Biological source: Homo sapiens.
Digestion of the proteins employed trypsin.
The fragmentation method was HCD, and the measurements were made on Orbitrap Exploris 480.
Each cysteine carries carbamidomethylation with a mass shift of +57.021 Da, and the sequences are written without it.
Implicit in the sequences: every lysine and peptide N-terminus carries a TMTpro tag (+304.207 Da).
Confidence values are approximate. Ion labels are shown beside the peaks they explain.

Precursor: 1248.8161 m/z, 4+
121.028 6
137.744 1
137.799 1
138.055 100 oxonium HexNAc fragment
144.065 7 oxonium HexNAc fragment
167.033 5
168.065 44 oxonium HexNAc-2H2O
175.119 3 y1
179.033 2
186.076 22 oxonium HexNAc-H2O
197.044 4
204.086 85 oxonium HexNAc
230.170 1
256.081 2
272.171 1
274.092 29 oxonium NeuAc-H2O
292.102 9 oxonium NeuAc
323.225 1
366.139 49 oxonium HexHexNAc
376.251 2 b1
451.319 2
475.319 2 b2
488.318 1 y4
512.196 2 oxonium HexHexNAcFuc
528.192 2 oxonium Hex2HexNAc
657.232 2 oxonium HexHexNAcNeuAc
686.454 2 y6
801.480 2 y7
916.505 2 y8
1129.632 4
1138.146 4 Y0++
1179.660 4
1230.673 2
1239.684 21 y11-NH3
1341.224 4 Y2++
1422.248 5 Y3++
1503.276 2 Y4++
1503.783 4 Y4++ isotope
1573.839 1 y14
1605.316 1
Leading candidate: AVN(+2715.96)ITSENLIDDVVSLIR selected as M+1 - fairly high
Modifications: an N-glycan of composition HexNAc5Hex6Fuc1NeuAc2 on N3 | Elemental formula: C197[13C]7H341N31[15N]2O108 | Intensity explained: 92% | Protein: Complement component C9 (C9, P02748) | Location: 413-430 | Protein's organism: Homo sapiens | Stretches of unproven order: N3-I4, T5-I10, S15-I17